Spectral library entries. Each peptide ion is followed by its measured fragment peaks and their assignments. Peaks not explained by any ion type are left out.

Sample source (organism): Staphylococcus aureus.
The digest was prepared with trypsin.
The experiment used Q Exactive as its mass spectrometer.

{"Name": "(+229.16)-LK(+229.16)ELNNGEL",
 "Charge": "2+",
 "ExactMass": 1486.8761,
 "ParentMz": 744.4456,
 "msms": [[1356.788, 100, "b8"], [829.554, 96, "b3"], [1227.745, 87, "b7"], [1056.681, 85, "b5"], [1170.724, 81, "b6"], [1328.794, 76, "a8"], [230.170, 74, "tag ion"], [942.639, 40, "b4"], [1142.729, 36, "a6"], [801.559, 30, "a3"], [1339.761, 26, "b8-NH3"], [1028.687, 22, "a5"], [343.254, 19, "b1"], [735.440, 17, "precursor-H2O++"], [1145.635, 13, "y8"], [315.259, 12, "a1"], [243.134, 11, "y2-H2O"], [700.511, 10, "b2"], [187.071, 6, "int. GE"], [132.102, 6, "y1"], [1153.698, 6, "b6-NH3"], [301.114, 6, "int. NGE"], [914.643, 6, "a4"], [102.055, 5, "immonium E"], [172.072, 4, "int. NG"], [229.093, 4, "int. NN"], [669.893, 4, "b8-H2O++"], [672.515, 3, "a2"], [1127.625, 3, "y8-H2O"], [159.076, 3, "int. GE-CO"], [487.308, 3, "int. K(+229.16)E"], [415.157, 3, "int. NNGE"], [714.437, 2, "int. K(+229.16)ELN"]]}
Estimated confidence: near certain